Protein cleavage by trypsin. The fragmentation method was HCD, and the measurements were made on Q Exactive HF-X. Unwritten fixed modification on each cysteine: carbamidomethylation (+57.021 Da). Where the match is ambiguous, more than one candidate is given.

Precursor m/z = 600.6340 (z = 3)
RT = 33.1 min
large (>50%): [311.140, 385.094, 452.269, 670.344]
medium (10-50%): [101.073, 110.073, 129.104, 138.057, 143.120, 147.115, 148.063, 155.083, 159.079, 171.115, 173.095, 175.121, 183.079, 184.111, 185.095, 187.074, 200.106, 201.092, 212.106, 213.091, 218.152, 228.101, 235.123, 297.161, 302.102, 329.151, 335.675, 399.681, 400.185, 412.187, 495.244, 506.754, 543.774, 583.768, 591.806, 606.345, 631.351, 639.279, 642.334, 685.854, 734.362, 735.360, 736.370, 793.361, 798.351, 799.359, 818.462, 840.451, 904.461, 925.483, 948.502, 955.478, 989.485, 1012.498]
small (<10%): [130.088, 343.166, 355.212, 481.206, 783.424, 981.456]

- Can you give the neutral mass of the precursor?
  1798.880 Da, the result of (m/z minus 1.00728) times 3.

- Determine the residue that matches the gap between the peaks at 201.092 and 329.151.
  The gap equals 128.059 and corresponds to glutamine (Q), which has a residue mass of 128.059.

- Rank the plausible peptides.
  EAQTSTGLGDGIAM[Oxidation]PHAK (confidence 99%)

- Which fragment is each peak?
  101.073: imm Q; 110.073: imm H; 129.104: y1-H2O; 130.088: y1-NH3; 143.120: GL-CO internal; 147.115: y1; 159.079: TG internal; 171.115: GL internal; 173.095: a2; 183.079: b2-H2O; 200.106: AQ internal; 201.092: b2; 218.152: y2; 235.123: PH internal; 311.140: b3-H2O; 329.151: b3; 335.675: y6^2; 343.166: GLGD internal; 355.212: y3; 412.187: b4-H2O; 452.269: y4; 506.754: y10^2; 591.806: y12^2; 606.345: y6-CH4SO; 642.334: y13^2; 670.344: y6; 685.854: y14^2; 736.370: y15^2; 783.424: y7; 840.451: y8; 948.502: y10-CH4SO; 955.478: y9; 1012.498: y10

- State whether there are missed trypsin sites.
  No.

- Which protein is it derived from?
  Fructose-specific PTS transporter subunit EIIC (MX635_06115, A0AAW8R9E6, Carnobacterium divergens), residues 52 to 69; number of other genes with the same peptide: 2.

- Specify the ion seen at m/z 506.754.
  Identity of m/z 506.754: y10^2 - the last 10 residues (GDGIAMPHAK), charge 2+.

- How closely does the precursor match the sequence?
  With a calculated m/z of 600.6246, the error comes to +15.7 ppm.